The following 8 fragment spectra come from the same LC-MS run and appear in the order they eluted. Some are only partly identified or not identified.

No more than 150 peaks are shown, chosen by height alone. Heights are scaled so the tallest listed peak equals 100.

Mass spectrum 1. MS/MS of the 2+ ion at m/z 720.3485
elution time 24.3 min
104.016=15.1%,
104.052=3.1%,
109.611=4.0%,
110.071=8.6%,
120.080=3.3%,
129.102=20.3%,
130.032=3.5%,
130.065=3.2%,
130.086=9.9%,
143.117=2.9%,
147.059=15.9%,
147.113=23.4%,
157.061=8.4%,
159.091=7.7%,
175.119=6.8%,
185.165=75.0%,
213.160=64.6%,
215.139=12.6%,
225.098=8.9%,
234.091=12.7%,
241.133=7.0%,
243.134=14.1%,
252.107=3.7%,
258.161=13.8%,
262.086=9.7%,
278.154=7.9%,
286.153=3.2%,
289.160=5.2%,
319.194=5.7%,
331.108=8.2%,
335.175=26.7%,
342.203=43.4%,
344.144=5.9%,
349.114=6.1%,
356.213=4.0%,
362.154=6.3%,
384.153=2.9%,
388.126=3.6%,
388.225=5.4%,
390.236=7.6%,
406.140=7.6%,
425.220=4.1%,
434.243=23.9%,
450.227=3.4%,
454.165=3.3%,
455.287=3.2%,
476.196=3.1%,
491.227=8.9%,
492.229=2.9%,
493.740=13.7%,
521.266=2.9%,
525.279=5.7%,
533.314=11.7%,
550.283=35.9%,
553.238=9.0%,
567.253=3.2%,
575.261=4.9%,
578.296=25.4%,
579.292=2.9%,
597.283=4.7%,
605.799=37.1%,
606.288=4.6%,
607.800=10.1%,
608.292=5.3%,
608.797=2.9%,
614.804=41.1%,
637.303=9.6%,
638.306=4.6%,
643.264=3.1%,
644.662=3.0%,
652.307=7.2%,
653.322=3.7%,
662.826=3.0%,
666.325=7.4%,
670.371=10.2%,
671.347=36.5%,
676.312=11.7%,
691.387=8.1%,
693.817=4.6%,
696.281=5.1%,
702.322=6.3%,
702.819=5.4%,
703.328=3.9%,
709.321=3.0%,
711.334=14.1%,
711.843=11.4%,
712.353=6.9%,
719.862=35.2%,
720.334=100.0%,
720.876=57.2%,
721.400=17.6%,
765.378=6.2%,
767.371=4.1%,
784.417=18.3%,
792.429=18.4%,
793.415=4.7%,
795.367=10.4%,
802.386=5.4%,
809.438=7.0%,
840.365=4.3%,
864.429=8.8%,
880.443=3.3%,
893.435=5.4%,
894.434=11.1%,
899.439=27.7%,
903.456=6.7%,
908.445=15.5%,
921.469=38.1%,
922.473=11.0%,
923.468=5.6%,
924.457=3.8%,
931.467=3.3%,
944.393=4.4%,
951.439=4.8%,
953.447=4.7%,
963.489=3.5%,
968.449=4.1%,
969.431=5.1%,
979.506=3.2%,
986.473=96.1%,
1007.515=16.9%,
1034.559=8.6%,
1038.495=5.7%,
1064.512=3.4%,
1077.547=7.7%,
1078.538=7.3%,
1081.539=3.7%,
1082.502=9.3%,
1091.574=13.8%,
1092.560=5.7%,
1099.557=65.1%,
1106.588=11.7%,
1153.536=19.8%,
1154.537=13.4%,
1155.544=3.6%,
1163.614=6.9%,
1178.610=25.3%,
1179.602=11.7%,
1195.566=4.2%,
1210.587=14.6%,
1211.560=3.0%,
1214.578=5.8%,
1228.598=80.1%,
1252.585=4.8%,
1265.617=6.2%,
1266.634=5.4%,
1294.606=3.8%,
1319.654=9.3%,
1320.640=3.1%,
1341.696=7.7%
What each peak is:
  147.11 y1
  319.19 y3
  390.24 y4
  578.30 y6
  691.39 y7
  792.43 y8
  921.47 y9
  1034.56 y10
  1091.57 y11
  1178.61 y12
  262.09 b2
  349.11 b3
  406.14 b4
  129.10 y1-H2O
  130.09 y1-NH3
  903.46 y9-H2O
  331.11 b3-H2O
  388.13 b4-H2O
  147.06 a1
  234.09 a2
  711.33 p-H2O 2+
  104.05 M immonium
  922.47 y9 isotope
  923.47 y9 2nd isotope
Putative peptide: C[+71.0371]SSGIETIGMATAK (0.90)

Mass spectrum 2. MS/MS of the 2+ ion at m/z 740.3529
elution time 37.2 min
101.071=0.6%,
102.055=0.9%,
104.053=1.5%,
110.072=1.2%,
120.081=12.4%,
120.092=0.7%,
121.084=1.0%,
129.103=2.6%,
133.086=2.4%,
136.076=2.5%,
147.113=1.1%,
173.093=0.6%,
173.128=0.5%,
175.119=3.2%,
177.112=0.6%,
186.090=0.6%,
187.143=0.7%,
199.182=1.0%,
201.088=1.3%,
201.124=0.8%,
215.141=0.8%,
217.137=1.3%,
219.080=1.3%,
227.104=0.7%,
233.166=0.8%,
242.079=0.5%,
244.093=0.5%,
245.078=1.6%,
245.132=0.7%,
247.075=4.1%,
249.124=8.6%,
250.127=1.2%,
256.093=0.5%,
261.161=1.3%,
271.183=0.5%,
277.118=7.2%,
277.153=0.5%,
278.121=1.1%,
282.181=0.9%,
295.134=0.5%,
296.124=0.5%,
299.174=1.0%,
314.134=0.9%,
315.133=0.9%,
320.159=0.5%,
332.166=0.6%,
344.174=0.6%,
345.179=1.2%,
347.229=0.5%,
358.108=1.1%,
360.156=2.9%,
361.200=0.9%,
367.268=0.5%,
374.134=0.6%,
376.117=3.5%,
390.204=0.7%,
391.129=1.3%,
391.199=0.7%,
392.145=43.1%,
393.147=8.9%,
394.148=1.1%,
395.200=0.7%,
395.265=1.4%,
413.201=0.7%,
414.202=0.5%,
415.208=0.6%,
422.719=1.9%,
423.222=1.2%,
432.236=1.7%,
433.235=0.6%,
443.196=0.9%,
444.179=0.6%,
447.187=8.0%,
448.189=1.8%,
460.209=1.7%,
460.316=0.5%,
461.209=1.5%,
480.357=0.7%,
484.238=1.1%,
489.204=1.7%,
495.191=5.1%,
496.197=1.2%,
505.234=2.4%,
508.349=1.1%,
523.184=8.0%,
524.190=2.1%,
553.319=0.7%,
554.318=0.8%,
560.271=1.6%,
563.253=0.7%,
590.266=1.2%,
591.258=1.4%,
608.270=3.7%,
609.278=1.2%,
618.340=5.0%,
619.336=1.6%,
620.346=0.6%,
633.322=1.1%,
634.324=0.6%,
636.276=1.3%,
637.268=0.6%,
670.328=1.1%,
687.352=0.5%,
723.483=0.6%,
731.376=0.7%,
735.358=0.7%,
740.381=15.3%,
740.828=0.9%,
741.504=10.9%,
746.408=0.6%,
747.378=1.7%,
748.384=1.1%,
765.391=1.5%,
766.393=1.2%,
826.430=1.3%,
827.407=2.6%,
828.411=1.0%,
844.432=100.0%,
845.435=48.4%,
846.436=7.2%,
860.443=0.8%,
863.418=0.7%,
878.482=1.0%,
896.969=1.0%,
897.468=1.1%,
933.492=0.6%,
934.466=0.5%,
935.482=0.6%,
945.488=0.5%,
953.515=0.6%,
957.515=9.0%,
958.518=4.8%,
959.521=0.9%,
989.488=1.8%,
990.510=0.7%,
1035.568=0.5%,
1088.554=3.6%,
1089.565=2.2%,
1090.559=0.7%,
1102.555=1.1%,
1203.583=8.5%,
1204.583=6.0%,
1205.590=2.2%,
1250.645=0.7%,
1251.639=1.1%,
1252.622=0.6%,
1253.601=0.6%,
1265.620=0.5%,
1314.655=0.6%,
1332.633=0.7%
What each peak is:
  175.12 y1
  361.20 y2
  432.24 y3
  618.34 y5
  747.38 y6
  844.43 y7
  422.72 y7 2+
  957.52 y8
  1088.55 y9
  1203.58 y10
  1332.63 y11
  277.12 b2
  392.15 b3
  523.18 b4
  636.28 b5
  344.17 y2-NH3
  415.21 y3-NH3
  827.41 y7-NH3
  374.13 b3-H2O
  249.12 a2
  495.19 a4
  217.14 internal MI-CO
  219.08 internal DM-CO
  227.10 internal PE
  245.08 internal ED
  245.13 internal MI
  247.08 internal DM
  296.12 internal PES-H2O
  314.13 internal PES
  358.11 internal EDM-H2O
  360.16 internal DMI
  376.12 internal EDM
  413.20 internal PESV
  484.24 internal PESVA
  489.20 internal EDMI
  102.06 E immonium
  104.05 M immonium
  120.08 F immonium
  121.08 F immonium isotope
  250.13 a2 isotope
  278.12 b2 isotope
  393.15 b3 isotope
  394.15 b3 2nd isotope
  423.22 y7 2+ isotope
  433.24 y3 isotope
  496.20 a4 isotope
  524.19 b4 isotope
  748.38 y6 isotope
  828.41 y7-NH3 isotope
  845.44 y7 isotope
  846.44 y7 2nd isotope
  958.52 y8 isotope
  959.52 y8 2nd isotope
  1089.57 y9 isotope
  1090.56 y9 2nd isotope
  1204.58 y10 isotope
  1205.59 y10 2nd isotope
Putative peptide: FEDMIPESVAWR (0.99)

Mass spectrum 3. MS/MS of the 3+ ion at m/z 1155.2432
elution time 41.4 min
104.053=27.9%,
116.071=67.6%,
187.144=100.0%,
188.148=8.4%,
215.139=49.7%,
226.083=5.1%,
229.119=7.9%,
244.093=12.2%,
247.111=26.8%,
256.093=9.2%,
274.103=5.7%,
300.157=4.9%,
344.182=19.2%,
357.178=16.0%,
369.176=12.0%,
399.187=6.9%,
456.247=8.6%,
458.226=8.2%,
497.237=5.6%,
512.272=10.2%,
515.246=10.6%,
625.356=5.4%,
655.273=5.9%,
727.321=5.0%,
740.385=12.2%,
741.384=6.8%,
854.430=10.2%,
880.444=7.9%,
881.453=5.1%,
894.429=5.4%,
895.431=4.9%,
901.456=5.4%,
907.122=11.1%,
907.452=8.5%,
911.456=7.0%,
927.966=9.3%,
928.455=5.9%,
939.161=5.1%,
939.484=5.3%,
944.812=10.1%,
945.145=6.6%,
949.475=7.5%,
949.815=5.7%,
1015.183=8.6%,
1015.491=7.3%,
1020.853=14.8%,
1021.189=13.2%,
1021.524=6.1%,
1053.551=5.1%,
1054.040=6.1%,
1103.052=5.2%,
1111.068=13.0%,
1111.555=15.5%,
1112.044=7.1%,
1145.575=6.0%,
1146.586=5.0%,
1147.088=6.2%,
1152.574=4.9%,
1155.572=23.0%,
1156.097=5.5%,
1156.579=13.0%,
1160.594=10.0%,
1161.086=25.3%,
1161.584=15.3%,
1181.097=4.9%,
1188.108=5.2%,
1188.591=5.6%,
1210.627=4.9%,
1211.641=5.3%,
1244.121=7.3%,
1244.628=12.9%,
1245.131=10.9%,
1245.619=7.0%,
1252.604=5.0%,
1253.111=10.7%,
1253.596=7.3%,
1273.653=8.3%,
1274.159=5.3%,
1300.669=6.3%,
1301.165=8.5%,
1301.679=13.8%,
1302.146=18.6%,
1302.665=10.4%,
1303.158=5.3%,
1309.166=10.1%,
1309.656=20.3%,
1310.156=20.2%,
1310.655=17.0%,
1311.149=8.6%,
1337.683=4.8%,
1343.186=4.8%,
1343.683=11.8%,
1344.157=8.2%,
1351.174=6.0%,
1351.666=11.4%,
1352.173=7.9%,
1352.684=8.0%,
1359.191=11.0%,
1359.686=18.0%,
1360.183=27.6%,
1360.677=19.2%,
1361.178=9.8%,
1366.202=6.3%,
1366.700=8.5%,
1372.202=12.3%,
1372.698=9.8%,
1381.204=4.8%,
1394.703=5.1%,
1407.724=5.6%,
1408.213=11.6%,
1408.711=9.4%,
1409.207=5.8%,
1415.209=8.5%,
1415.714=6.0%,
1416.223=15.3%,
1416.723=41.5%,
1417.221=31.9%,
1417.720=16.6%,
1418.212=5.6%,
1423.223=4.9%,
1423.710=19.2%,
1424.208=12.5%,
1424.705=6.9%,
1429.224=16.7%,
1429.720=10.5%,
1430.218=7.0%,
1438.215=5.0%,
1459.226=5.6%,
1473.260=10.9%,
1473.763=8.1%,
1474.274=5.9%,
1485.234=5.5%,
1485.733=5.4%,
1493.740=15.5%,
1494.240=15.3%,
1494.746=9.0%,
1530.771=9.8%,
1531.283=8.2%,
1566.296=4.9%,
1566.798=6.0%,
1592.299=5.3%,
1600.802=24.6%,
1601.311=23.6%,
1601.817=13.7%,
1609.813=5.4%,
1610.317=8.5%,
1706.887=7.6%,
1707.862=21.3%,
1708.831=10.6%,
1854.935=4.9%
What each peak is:
  116.07 y1
  247.11 y2
  1493.74 y14
  1708.83 y16
  1211.64 y23 2+
  215.14 b2
  344.18 b3
  458.23 b4
  515.25 b5
  727.32 b7
  911.46 b9
  1111.07 b21 2+
  1160.59 b22 2+
  1252.60 b24 2+
  1416.22 b27 2+
  497.24 b5-H2O
  894.43 b9-NH3
  1244.12 b24-NH3 2+
  1351.17 b26-NH3 2+
  1407.72 b27-NH3 2+
  1600.80 b31-NH3 2+
  187.14 a2
  256.09 internal DAS-H2O
  274.10 internal DAS
  300.16 internal DLA
  357.18 internal IEN
  399.19 internal VPSD
  512.27 internal PSDVI
  625.36 internal PSDVII
  104.05 M immonium
  188.15 a2 isotope
  895.43 b9-NH3 isotope
  1161.09 b22 2+ isotope
  1161.58 b22 2+ 2nd isotope
  1244.63 b24-NH3 2+ isotope
  1245.13 b24-NH3 2+ 2nd isotope
  1253.11 b24 2+ isotope
  1351.67 b26-NH3 2+ isotope
  1352.17 b26-NH3 2+ 2nd isotope
  1352.68 b26-NH3 2+ 3rd isotope
  1416.72 b27 2+ isotope
  1417.22 b27 2+ 2nd isotope
  1417.72 b27 2+ 3rd isotope
  1494.75 y14 isotope
  1601.31 b31-NH3 2+ isotope
  1601.82 b31-NH3 2+ 2nd isotope
Putative peptide: TIENGPDLAMVNSDKGITNLHVPSDVIIDASMP (0.99)

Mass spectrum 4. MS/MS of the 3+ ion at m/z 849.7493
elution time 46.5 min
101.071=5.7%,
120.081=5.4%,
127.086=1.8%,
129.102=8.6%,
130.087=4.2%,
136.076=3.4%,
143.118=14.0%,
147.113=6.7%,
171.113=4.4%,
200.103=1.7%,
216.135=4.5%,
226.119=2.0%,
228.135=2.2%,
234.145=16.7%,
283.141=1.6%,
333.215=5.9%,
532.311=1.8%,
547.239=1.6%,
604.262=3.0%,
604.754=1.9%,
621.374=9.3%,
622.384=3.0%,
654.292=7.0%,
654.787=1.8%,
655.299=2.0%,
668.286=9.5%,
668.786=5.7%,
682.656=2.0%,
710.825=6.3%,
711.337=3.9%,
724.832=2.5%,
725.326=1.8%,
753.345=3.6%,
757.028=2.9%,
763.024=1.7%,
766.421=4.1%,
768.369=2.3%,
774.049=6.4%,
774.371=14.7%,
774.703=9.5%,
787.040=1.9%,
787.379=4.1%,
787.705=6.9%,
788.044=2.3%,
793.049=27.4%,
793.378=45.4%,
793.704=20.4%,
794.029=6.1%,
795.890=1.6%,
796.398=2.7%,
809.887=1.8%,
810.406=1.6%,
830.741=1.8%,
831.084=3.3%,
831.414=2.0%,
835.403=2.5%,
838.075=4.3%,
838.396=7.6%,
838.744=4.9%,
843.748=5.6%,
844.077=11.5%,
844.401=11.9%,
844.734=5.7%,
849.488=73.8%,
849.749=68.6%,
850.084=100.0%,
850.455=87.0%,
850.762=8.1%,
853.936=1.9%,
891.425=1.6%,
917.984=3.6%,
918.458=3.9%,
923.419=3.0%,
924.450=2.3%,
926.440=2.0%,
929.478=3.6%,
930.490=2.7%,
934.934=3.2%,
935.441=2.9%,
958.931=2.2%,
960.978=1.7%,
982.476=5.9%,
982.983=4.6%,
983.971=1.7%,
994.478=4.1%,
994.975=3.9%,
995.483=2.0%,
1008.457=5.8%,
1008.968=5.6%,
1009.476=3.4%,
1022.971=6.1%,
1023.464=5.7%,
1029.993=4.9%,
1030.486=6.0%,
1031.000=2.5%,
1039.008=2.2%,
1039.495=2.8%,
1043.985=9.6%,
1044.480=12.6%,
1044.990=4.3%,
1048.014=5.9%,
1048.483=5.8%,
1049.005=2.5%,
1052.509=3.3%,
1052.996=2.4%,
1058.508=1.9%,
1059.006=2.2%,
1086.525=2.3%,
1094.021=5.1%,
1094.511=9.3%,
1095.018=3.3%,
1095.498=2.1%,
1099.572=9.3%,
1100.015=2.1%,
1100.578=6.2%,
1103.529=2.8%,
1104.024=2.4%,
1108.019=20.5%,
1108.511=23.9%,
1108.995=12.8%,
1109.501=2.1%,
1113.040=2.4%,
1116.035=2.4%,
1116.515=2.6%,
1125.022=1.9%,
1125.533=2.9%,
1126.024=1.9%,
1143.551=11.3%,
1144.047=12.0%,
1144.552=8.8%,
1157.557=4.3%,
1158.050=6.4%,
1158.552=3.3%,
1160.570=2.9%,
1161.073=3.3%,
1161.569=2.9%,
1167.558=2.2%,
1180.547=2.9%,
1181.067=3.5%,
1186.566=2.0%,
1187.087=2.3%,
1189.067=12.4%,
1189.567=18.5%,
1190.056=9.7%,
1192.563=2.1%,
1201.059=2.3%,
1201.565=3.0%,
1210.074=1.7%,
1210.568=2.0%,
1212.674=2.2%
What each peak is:
  147.11 y1
  234.15 y2
  333.22 y3
  532.31 y5
  766.42 y7
  929.48 y8
  1099.57 y10
  1212.67 y11
  982.48 y17 2+
  1048.01 y18 2+
  1160.57 y20 2+
  1189.07 y21 2+
  793.05 y21 3+
  830.74 y22 3+
  171.11 b2
  228.14 b3
  129.10 y1-H2O
  130.09 y1-NH3
  216.14 y2-H2O
  1039.01 y18-H2O 2+
  1039.50 y18-NH3 2+
  1103.53 y19-NH3 2+
  1180.55 y21-NH3 2+
  143.12 a2
  843.75 p-H2O 3+
  844.08 p-NH3 3+
  849.75 p 3+
  283.14 internal GPQ
  101.07 Q immonium
  120.08 F immonium
  136.08 Y immonium
  793.38 y21 3+ isotope
  850.08 p 3+ isotope
  930.49 y8 isotope
  982.98 y17 2+ isotope
  1100.58 y10 isotope
  1104.02 y19-NH3 2+ isotope
  1161.07 y20 2+ isotope
  1161.57 y20 2+ 2nd isotope
  1189.57 y21 2+ isotope
Putative peptide: GIGPQMEQTLNQIGIYSFAQVSK and a calcium ion in place of two protons (+37.947 Da), position not fixed by the fragments (0.90)

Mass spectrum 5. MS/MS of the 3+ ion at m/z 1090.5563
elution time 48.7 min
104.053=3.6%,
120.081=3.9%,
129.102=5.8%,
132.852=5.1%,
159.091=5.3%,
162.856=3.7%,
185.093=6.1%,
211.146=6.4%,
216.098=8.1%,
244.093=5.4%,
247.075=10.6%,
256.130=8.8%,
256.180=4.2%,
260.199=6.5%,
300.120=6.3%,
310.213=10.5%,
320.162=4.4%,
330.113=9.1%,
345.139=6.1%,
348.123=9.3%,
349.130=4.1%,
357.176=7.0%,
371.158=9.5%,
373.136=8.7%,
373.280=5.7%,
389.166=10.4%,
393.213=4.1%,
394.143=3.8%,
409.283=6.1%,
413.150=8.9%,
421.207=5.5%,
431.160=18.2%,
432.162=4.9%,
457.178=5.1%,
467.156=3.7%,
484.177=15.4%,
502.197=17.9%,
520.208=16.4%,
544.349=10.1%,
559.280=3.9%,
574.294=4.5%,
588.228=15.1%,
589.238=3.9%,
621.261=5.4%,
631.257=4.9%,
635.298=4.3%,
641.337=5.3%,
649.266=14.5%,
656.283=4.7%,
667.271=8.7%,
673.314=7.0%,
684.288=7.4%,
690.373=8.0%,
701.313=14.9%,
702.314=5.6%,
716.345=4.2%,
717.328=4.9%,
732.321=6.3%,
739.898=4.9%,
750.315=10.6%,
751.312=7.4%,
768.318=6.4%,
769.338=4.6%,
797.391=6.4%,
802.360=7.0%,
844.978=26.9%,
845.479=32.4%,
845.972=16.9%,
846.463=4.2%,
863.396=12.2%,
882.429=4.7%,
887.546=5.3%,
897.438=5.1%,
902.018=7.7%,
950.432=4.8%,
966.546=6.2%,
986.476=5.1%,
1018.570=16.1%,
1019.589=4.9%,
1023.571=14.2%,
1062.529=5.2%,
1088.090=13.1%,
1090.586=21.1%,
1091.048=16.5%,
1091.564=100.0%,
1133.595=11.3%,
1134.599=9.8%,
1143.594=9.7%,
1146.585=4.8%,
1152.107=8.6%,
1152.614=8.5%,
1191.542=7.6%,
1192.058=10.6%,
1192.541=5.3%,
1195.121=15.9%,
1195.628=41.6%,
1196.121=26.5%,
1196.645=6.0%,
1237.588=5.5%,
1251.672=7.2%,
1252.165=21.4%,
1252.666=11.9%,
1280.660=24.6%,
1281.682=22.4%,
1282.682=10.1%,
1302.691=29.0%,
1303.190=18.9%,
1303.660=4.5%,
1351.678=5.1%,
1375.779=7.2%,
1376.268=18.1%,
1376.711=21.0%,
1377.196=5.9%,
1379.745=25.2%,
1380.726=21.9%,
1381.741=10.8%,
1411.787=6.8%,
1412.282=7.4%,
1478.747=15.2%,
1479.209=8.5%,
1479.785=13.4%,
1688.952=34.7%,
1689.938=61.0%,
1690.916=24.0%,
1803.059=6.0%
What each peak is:
  260.20 y2
  373.28 y3
  544.35 y5
  887.55 y8
  1018.57 y9
  1133.60 y10
  1280.66 y11
  1379.75 y12
  690.37 y12 2+
  739.90 y13 2+
  1688.95 y15
  844.98 y15 2+
  1195.12 y21 2+
  1251.67 y22 2+
  247.08 b2
  348.12 b3
  520.21 b5
  667.27 b6
  768.32 b7
  129.10 y1-H2O
  330.11 b3-H2O
  431.16 b4-H2O
  502.20 b5-H2O
  649.27 b6-H2O
  750.32 b7-H2O
  863.40 b8-H2O
  950.43 b9-H2O
  310.21 internal PIV
  320.16 internal TAF
  345.14 internal SQE
  357.18 internal NEL
  373.14 internal ENE
  389.17 internal DTTA
  394.14 internal FDM
  409.28 internal PIVV
  421.21 internal TTAF
  104.05 M immonium
  120.08 F immonium
  432.16 b4-H2O isotope
  751.31 b7-H2O isotope
  845.48 y15 2+ isotope
  1134.60 y10 isotope
  1195.63 y21 2+ isotope
  1196.12 y21 2+ 2nd isotope
Putative peptide: MDTTAFTLSQENELPIVVFDMNTKGNLLK (0.99)

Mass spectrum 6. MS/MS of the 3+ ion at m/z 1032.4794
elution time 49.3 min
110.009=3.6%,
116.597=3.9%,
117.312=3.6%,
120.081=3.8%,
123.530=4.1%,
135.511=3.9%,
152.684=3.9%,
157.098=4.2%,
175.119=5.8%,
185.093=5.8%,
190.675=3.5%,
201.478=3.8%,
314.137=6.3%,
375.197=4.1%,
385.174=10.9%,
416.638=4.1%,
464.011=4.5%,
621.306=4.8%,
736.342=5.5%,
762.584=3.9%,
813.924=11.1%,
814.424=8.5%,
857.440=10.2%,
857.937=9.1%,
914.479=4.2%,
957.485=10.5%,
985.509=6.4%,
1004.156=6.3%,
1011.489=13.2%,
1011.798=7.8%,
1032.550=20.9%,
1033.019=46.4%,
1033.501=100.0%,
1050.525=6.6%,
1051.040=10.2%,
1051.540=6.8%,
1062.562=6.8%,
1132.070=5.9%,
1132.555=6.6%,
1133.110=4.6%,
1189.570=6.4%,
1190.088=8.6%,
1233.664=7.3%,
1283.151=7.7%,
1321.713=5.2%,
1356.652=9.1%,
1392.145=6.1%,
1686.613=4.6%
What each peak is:
  175.12 y1
  621.31 y5
  813.92 y14 2+
  857.44 y15 2+
  957.49 y17 2+
  1050.53 y18 2+
  1132.07 y19 2+
  1189.57 y20 2+
  185.09 b2
  314.14 b3
  385.17 b4
  157.10 a2
  814.42 y14 2+ isotope
  857.94 y15 2+ isotope
Putative peptide: SPEAM(ox)WDYWSLSPESLHQ(deam)VTILMSDR (0.25); SPEAMW(ox)DYWSLSPESLHQ(deam)VTILMSDR (0.10)

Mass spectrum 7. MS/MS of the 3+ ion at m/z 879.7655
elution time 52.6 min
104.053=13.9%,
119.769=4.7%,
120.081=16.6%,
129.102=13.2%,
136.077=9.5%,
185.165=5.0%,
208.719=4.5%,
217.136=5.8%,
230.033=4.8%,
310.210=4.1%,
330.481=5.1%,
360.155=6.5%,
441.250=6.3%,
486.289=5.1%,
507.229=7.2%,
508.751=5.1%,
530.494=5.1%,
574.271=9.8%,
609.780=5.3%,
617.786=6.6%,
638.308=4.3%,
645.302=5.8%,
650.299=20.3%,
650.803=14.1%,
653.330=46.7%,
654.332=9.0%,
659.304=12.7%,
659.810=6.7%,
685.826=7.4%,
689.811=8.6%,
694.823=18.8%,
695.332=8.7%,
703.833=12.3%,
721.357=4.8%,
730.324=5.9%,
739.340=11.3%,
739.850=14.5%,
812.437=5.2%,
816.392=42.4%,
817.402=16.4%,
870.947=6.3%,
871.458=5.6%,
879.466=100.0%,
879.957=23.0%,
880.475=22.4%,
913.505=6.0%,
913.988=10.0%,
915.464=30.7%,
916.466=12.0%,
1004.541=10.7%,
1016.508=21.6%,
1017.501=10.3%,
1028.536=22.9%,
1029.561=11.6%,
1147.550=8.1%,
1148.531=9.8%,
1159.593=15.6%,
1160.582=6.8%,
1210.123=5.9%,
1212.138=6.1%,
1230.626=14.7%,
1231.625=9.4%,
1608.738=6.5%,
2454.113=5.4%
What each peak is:
  441.25 y3
  653.33 y5
  816.39 y6
  915.46 y7
  1028.54 y8
  1159.59 y9
  1230.63 y10
  1016.51 b11
  508.75 b11 2+
  1147.55 b12
  574.27 b12 2+
  617.79 b13 2+
  703.83 b15 2+
  739.34 b16 2+
  1608.74 b17
  659.30 b14-H2O 2+
  694.82 b15-H2O 2+
  129.10 a2
  360.16 internal PDF
  104.05 M immonium
  120.08 F immonium
  136.08 Y immonium
  654.33 y5 isotope
  659.81 b14-H2O 2+ isotope
  817.40 y6 isotope
  916.47 y7 isotope
  1231.63 y10 isotope
Putative peptide: VGIFGHSGGGFMSTAAMLVYPDFFK as its M+1 isotope (0.90)

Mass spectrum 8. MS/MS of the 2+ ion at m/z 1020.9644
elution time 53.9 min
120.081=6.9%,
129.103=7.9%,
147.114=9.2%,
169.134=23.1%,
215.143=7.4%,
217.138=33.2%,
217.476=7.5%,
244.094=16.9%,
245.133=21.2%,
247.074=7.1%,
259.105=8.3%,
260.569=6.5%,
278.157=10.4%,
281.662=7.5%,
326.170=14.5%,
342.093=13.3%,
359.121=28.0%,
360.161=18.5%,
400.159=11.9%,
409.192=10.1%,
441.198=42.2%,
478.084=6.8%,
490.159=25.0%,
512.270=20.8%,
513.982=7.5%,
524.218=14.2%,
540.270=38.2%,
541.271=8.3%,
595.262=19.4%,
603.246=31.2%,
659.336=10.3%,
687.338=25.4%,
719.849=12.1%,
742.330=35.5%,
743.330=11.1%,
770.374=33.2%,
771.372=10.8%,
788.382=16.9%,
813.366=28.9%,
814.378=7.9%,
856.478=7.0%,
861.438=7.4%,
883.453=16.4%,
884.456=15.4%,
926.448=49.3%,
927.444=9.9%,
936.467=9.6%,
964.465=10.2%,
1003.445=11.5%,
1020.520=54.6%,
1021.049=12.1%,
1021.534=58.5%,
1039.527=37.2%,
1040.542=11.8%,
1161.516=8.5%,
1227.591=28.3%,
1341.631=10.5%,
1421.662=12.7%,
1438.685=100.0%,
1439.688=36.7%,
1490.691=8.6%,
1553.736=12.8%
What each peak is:
  147.11 y1
  278.16 y2
  409.19 y3
  524.22 y4
  595.26 y5
  742.33 y6
  813.37 y7
  926.45 y8
  1039.53 y9
  1227.59 y11
  1341.63 y12
  1438.69 y13
  719.85 y13 2+
  1553.74 y14
  245.13 b2
  360.16 b3
  603.25 b5
  129.10 y1-H2O
  1421.66 y13-NH3
  217.14 a2
  244.09 internal DQ
  247.07 internal MD
  359.12 internal DQD
  490.16 internal MDQD
  120.08 F immonium
  743.33 y6 isotope
  927.44 y8 isotope
  1439.69 y13 isotope
Putative peptide: IMDQDPNGMILAFADMMK (0.90)

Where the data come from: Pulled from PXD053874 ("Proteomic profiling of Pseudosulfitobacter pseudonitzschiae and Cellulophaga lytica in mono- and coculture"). Species listed for the study: Cellulophaga lytica and Pseudosulfitobacter pseudonitzschiae. Conditions of this sample: material: cells from agar colonies; medium: RMAR agar (1.2% agar). The digesting enzyme was trypsin. Instrument: Orbitrap Exploris 480, HCD.